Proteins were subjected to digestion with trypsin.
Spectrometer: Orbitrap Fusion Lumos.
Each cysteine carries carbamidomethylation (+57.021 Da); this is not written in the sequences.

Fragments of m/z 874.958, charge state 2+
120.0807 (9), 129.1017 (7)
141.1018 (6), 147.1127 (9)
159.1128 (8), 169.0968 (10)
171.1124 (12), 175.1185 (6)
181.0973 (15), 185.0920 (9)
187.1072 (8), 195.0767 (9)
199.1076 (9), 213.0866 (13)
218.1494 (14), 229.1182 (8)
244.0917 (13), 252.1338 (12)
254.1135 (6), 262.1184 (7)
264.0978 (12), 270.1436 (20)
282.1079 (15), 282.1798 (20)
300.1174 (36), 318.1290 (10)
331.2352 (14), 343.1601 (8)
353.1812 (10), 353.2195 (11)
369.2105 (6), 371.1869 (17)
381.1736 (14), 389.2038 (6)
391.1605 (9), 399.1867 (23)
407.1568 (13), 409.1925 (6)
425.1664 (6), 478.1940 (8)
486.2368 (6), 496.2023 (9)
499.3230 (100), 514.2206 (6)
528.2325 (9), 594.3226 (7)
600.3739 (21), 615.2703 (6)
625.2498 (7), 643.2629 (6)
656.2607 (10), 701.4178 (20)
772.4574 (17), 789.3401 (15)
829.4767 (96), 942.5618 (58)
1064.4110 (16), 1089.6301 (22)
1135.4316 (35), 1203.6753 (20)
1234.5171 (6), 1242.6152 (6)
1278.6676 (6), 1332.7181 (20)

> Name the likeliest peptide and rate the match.
ETSVENFLGATTPALAK (0.99)

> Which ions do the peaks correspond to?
[(499.3230, "y5"), (829.4767, "y9"), (942.5618, "y10"), (300.1174, "b3-H2O"), (399.1867, "b4-H2O"), (1089.6301, "y11"), (600.3739, "y6"), (282.1798, "PAL internal"), (1203.6753, "y12"), (1332.7181, "y13"), (701.4178, "y7"), (270.1436, "TPA internal"), (772.4574, "y8"), (789.3401, "b7-H2O"), (181.0973, "TP-H2O internal"), (218.1494, "y2"), (331.2352, "y3"), (213.0866, "b2-H2O"), (244.0917, "EN internal"), (252.1338, "TPA-H2O internal"), (171.1124, "LG internal"), (353.2195, "PALA internal"), (169.0968, "PA internal"), (318.1290, "b3"), (391.1605, "ENF internal"), (147.1127, "y1"), (199.1076, "TP internal"), (528.2325, "b5-H2O"), (120.0807, "imm(F)"), (343.1601, "VEN internal"), (229.1182, "VE internal"), (187.1072, "SV internal"), (159.1128, "SV-CO internal"), (129.1017, "y1-H2O"), (262.1184, "NF internal"), (141.1018, "PA-CO internal"), (643.2629, "b6-NH3")]

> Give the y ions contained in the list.
y1, y2, y3, y5, y6, y7, y8, y9, y10, y11, y12 and y13.